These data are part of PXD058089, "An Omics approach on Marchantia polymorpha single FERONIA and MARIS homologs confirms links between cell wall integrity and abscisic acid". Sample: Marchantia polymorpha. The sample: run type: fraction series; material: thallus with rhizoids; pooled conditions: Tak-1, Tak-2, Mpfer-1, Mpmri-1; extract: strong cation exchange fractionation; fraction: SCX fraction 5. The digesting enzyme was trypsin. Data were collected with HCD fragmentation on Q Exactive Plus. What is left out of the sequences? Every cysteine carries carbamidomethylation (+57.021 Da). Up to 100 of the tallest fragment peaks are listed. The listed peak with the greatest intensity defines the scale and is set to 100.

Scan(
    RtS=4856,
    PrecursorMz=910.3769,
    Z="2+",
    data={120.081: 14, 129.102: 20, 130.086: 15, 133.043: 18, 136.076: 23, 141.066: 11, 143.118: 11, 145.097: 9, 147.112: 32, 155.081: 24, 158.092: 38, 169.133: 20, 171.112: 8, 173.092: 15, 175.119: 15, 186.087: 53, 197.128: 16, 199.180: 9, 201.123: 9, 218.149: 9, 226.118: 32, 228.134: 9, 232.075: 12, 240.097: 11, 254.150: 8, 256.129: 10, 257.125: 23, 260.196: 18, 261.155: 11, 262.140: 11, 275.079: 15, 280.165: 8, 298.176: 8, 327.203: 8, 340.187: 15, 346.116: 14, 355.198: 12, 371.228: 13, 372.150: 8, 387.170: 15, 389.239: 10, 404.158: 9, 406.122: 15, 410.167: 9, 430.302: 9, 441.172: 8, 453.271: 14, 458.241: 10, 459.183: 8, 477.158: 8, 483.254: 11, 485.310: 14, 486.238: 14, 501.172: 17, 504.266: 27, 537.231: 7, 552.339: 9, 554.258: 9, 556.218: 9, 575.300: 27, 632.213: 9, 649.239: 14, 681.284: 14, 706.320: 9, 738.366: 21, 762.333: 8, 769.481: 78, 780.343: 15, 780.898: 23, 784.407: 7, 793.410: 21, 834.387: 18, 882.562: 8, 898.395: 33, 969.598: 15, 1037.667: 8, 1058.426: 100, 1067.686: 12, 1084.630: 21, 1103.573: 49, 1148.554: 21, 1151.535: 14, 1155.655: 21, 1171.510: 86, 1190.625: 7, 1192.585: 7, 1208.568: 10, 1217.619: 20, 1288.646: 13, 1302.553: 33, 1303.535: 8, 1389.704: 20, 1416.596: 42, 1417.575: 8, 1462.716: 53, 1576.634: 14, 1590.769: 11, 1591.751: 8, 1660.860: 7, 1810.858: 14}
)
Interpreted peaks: y(8) 1058.426 | y(9) 1171.510 | y(11) 1416.596 | y(7) 898.395 | y(10) 1302.553 | b(3)-H2O 226.118 | y(1) 147.112 | y(4) 504.266 | y(5) 575.300 | b(2)-H2O 155.081 | Imm-Y 136.076 | y(6) 738.366 | y(1)-H2O 129.102 | y(2) 260.196 | Imm-C(cam) 133.043 | b(5)-NH3 501.172 | b(2) 173.092 | int CNM 406.122 | y(1)-NH3 130.086 | int ACN 346.116 | b(6) 649.239 | y(12) 1576.634 | y(3)-H2O 371.228 | y(3) 389.239 | b(6)-NH3 632.213 | b(4) 404.158 | a(2) 145.097 | int ACNM 477.158 | b(7) 762.333
Best hit: ATACNMLCCYADELK - 0.99
PTMs: only the fixed ones
Formula: C73H118N20O26S4
Monoisotopic mass: 1818.7409 Da
Precursor mass error: -0.9 ppm
Protein match: TOG domain-containing protein (AXG93_1440s1130, A0A176W1X6)
Species: Marchantia polymorpha